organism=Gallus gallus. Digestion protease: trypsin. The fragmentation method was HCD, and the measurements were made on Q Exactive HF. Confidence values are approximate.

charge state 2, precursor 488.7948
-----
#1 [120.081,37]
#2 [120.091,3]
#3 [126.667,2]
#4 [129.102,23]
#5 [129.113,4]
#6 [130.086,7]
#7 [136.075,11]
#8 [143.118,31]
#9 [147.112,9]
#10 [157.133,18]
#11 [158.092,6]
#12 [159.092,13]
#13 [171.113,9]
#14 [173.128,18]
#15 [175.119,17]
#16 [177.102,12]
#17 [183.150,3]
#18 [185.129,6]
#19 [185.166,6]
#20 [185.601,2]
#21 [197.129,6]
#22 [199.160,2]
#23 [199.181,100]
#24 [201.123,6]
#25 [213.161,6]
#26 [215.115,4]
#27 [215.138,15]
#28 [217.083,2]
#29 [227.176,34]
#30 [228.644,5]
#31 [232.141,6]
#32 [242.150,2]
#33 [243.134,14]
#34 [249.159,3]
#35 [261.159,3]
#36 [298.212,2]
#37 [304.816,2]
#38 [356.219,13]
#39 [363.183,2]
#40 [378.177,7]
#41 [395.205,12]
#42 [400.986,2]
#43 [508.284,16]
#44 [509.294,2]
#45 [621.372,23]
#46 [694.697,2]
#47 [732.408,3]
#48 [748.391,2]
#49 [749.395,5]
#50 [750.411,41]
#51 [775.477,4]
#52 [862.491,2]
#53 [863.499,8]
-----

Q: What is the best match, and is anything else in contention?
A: LLEIIYGR (very high)

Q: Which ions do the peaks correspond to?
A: 175.119 = y1, 232.141 = y2, 395.205 = y3, 508.284 = y4, 621.372 = y5, 750.411 = y6, 863.499 = y7, 227.176 = b2, 356.219 = b3, 158.092 = y1-NH3, 215.115 = y2-NH3, 378.177 = y3-NH3, 732.408 = y6-H2O, 199.181 = a2, 215.138 = int. LE-CO, 243.134 = int. LE, 129.113 = immonium R, 136.075 = immonium Y

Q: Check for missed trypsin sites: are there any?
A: No missed cleavages.

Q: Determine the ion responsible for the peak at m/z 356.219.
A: m/z 356.219 is identified as b3, representing the first 3 residues (LLE), charge 1+.

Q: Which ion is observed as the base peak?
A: The identity of the m/z 199.181 peak is a2: the first 2 residues (LL), charge 1+, minus CO.

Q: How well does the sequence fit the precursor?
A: Referenced to the computed m/z of 488.7949, the error is -0.3 ppm.